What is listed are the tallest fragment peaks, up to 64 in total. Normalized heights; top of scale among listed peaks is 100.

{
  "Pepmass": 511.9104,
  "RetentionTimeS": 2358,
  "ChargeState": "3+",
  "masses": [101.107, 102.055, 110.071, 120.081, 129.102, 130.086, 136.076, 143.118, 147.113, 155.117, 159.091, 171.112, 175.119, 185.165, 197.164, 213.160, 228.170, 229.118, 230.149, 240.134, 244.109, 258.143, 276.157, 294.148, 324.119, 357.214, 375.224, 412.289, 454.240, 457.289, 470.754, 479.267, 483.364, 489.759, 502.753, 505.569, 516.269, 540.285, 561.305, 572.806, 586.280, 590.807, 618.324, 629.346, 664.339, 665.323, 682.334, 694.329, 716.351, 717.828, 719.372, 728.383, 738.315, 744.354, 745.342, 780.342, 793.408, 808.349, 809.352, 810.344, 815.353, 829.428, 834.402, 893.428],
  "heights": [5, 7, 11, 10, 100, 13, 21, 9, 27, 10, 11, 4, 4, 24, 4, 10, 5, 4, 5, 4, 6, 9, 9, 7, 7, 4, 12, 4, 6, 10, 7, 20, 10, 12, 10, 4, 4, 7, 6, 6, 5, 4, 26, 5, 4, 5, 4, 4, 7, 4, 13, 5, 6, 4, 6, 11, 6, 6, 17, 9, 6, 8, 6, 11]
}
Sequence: VKENDNDTGWVEK
Reliability: very high
Calculated monoisotopic mass: 1532.7107 Da
Mass error: -0.9 ppm
Bond coverage: 11 of 12
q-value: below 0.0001
Precursor neutral mass: 1532.709 Da
Order not fixed by the main ion series: N4-D5
Assigned peaks:
101.107 → imm. K
102.055 → imm. E
129.102 → y1-H2O
130.086 → y1-NH3
147.113 → y1
159.091 → imm. W
228.170 → b2
258.143 → y2-H2O
276.157 → y2
357.214 → b3
375.224 → y3
561.305 → y4
586.280 → b5
618.324 → y5
717.828 → y12++
719.372 → y6
815.353 → b7
834.402 → y7

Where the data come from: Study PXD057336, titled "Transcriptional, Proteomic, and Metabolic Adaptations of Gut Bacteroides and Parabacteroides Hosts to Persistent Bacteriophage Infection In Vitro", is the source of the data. Digestion of the proteins employed trypsin. Precursors were fragmented using HCD; instrument: Orbitrap Exploris 480.